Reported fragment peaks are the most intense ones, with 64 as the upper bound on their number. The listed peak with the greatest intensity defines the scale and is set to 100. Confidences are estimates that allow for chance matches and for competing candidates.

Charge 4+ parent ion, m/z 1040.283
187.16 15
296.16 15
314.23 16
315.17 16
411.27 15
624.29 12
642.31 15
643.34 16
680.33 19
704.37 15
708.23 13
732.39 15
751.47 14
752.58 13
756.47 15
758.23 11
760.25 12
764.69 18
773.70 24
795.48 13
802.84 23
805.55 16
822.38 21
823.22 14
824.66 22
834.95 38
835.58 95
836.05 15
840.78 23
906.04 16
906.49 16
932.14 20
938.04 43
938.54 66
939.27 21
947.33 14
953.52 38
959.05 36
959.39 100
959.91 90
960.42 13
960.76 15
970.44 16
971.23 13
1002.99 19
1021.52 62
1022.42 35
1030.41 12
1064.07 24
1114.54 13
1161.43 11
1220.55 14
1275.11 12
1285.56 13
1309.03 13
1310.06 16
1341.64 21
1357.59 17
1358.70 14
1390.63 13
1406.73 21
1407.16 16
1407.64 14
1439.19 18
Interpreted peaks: 751.47: y(7), 1357.59: y(12), 1341.64: y(23)(2+), 959.39: y(25)(3+) +PP, 642.31: b(6), 970.44: b(9) +TNI, 624.29: b(6)-H2O, 187.16: a(2) or y(3)(2+), 953.52: b(9)-NH3 or y(25)-H2O(3+), 1358.70: y(12)+i
Leading candidate: TIGEQLTNIPSEPPSNQDVIRPWNNPM[Oxidation]YAQGHLAILK
Estimated confidence: low, 60%
Runners-up: -
Measured neutral mass: 4157.103 Da

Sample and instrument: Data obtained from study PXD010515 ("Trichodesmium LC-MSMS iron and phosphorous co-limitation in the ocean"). Material from Trichodesmium erythraeum IMS101 was analysed. The sample: strain: IMS101. Digestion: trypsin. Acquisition instrument: Orbitrap Fusion. Expect fragment mass errors of up to 0.5 m/z.